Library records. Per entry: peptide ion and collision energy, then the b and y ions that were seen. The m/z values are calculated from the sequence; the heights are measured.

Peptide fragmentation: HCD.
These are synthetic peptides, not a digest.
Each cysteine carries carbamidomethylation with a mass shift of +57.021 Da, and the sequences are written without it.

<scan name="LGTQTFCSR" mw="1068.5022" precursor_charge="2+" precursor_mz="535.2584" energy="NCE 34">
<mz>171.113 175.119 262.151 272.160 285.129 399.682 422.182 450.206 569.250 670.298 798.356 899.404 956.425</mz>
<relInt>170 70 140 60 10 20 280 20 500 1000 400 150 480</relInt>
<ann>"b2" "y1" "y2" "b3" "y4++" "y6++" "y3" "y7++" "y4" "y5" "y6" "y7" "y8"</ann>
</scan>

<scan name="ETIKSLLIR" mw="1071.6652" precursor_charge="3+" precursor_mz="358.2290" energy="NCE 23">
<mz>144.605 175.119 201.147 231.098 288.203 365.253 401.287 421.795 472.319 514.371 601.403 672.393 729.498</mz>
<relInt>10 100 120 10 750 180 1000 80 50 50 120 20 20</relInt>
<ann>"y2++" "y1" "y3++" "b2" "y2" "y6++" "y3" "y7++" "y8++" "y4" "y5" "b6" "y6"</ann>
</scan>

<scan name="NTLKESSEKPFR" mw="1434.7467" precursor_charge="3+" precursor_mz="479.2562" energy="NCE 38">
<mz>175.119 210.124 216.098 274.171 322.187 329.182 382.208 419.240 425.725 490.246 547.335 554.293 586.320 610.835 661.359 676.378 763.410 850.442 979.484 1107.579</mz>
<relInt>230 100 120 30 80 30 30 1000 80 90 220 270 20 90 20 70 80 240 230 30</relInt>
<ann>"y1" "y3++" "b2" "y4++" "y2" "b3" "y6++" "y3" "y7++" "y8++" "y4" "y9++" "b5" "y10++" "y11++" "y5" "y6" "y7" "y8" "y9"</ann>
</scan>

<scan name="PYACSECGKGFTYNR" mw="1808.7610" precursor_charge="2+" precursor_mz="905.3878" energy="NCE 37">
<mz>175.119 261.123 289.162 332.160 452.225 492.191 551.759 553.273 659.796 700.341 708.266 739.811 757.363 775.330 856.861 885.458 942.479 1102.510 1231.552 1318.584 1478.615 1549.652</mz>
<relInt>320 1000 150 600 190 150 80 310 70 180 30 240 890 270 150 200 610 650 340 500 310 280</relInt>
<ann>"y1" "b2" "y2" "b3" "y3" "b4" "y9++" "y4" "y11++" "y5" "b6" "y12++" "y6" "y13++" "y14++" "y7" "y8" "y9" "y10" "y11" "y12" "y13"</ann>
</scan>

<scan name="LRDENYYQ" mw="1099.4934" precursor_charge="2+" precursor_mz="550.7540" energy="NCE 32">
<mz>147.076 270.192 310.140 385.219 396.188 514.262 628.305 791.368 954.432</mz>
<relInt>840 40 240 40 40 70 550 1000 560</relInt>
<ann>"y1" "b2" "y2" "b3" "b6++" "b4" "b5" "b6" "b7"</ann>
</scan>

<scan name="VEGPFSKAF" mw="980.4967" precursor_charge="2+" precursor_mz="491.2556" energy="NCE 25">
<mz>166.086 229.118 237.123 286.140 348.689 365.218 377.200 408.716 441.721 452.250 530.261 599.319 696.372 745.388 753.393 816.425 882.436</mz>
<relInt>140 630 40 110 130 60 280 20 30 120 10 90 150 30 1000 90 180</relInt>
<ann>"y1" "b2" "y2" "b3" "y6++" "y3" "y7++" "b8++" "y8++" "y4" "b5" "y5" "y6" "b7" "y7" "b8" "y8"</ann>
</scan>